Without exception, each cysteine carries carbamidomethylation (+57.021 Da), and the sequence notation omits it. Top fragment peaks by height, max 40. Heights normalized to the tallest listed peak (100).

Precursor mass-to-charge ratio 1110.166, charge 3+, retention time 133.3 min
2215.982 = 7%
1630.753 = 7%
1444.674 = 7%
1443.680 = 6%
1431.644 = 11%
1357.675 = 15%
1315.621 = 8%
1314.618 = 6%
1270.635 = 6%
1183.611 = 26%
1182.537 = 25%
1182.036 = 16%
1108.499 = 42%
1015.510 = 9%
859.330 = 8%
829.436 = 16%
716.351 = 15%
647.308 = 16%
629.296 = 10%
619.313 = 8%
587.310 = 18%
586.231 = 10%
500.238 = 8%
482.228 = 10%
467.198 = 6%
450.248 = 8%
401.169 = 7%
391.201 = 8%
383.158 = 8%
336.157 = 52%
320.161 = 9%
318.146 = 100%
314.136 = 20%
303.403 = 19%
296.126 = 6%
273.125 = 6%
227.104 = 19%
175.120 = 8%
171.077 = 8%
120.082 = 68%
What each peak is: 120.082 imm F, 171.077 b(2)-18, 175.120 y(1), 227.104 internal-PE, 296.126 internal-PES-18, 314.136 internal-PES, 318.146 b(3)-18, 336.157 b(3), 401.169 internal-PESS, 450.248 y(3), 467.198 b(4), 500.238 internal-PESSV, 586.231 internal-PGGVCD, 587.310 y(4), 647.308 internal-PESSVF, 716.351 y(5), 829.436 y(6), 1015.510 y(7), 1108.499 y(20)(2+), 1182.036 y(21)(2+), 1182.537 y(21)(2+)+i, 1183.611 y(9), 1270.635 y(10), 1357.675 y(11), 1431.644 y(26)(2+), 1630.753 y(14), 2215.982 y(20)
Candidate sequences:
  STFMPESSVFPGGVCDASDSSPAWLEHFQR - fairly confident
Modifications: only the fixed ones
Chemical formula: C146H210N38O48S2
Matched intensity: 83%
Cleavages seen: 14 of 29
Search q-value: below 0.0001
Protein: GH04973p (Dmel\CG10194, Q9VIV6)
Location: 41-70
Organism: Drosophila melanogaster
Residues the ladder does not order: S1-F3, P5-V9, P11-D16, A17-D19, P22-A23, F28-Q29

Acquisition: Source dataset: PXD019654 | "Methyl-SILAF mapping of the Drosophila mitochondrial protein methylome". Taxonomy: Drosophila melanogaster. Protein digestion was performed with trypsin. The data were collected using HCD fragmentation.